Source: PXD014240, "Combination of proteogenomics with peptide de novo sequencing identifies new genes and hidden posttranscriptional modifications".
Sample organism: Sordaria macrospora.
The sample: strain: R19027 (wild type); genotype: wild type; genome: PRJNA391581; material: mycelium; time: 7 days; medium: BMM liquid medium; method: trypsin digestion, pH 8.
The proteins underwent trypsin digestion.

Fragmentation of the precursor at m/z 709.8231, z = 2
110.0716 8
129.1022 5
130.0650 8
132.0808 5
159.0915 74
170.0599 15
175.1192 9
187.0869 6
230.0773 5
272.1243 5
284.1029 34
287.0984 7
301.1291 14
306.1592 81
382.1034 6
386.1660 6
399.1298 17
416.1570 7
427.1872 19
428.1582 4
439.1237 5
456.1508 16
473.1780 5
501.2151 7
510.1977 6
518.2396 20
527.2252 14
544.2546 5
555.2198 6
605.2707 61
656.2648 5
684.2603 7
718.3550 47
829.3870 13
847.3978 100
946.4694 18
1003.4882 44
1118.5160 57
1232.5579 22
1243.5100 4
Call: WNDGVEISPDMR (prob. 99%)
PTMs: none; Molecular formula: C60H91N17O21S; Calculated monoisotopic mass: 1417.6296 Da; Precursor error: +1.4 ppm; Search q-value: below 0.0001; Organism: Sordaria macrospora; Precursor neutral mass: 1417.632 Da; Residues whose order the peaks leave open: P9-D10
Peak annotations: 159.09 = imm(W), 175.12 = y1, 230.08 = int. ND, 272.12 = int. DGV, 284.10 = b2-17, 287.10 = int. NDG, 301.13 = b2, 306.16 = y2, 386.17 = int. NDGV, 399.13 = b3-17, 416.16 = b3, 456.15 = b4-17, 473.18 = b4, 501.22 = y4-17, 518.24 = y4, 555.22 = b5-17, 605.27 = y5, 684.26 = b6-17, 718.36 = y6, 829.39 = y7-18, 847.40 = y7, 946.47 = y8, 1003.49 = y9, 1118.52 = y10, 1232.56 = y11